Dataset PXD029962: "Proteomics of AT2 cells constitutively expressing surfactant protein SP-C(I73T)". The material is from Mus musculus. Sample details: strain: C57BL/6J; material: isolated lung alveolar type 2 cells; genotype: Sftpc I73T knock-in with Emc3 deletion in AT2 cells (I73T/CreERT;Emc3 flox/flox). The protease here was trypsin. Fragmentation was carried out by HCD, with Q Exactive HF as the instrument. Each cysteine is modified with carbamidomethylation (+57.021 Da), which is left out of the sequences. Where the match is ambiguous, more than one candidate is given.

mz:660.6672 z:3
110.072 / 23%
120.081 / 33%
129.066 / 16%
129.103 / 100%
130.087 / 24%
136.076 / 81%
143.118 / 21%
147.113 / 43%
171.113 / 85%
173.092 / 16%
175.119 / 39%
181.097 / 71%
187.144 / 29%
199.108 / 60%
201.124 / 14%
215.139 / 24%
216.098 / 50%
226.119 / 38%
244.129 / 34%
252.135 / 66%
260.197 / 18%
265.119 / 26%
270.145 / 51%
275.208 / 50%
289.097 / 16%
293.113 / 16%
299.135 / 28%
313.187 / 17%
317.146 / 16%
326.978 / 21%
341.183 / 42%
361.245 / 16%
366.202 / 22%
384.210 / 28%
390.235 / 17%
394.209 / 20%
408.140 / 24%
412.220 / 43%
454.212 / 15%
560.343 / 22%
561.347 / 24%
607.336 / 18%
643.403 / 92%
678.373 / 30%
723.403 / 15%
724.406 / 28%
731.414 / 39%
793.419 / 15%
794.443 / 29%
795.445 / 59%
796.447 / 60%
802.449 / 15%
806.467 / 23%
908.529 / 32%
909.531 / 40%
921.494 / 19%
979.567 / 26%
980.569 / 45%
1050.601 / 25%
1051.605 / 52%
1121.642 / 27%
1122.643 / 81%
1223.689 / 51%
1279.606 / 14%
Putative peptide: TNTLAVTGGEDDKAFVWR - strong
PTMs: none; Calculated monoisotopic mass: 1978.9749 Da; Explained intensity: 14%; Backbone bonds with an ion: 8 of 17; Protein: Angio-associated migratory cell protein (Aamp, J3QN89); Position in protein: 105-122; Species: Mus musculus; Observed mass: 1978.980 Da; Residues whose order the peaks leave open: T1-N2, L4-T7, G8-D11, F15-W17
Labelled peaks: b2 (216.098); b4-18 (412.220); y1 (175.119); imm F (120.081); y5 (678.373); b3-18 (299.135); y6 (806.467); y7 (921.494); y4 (607.336); b3 (317.146); y11 (1279.606)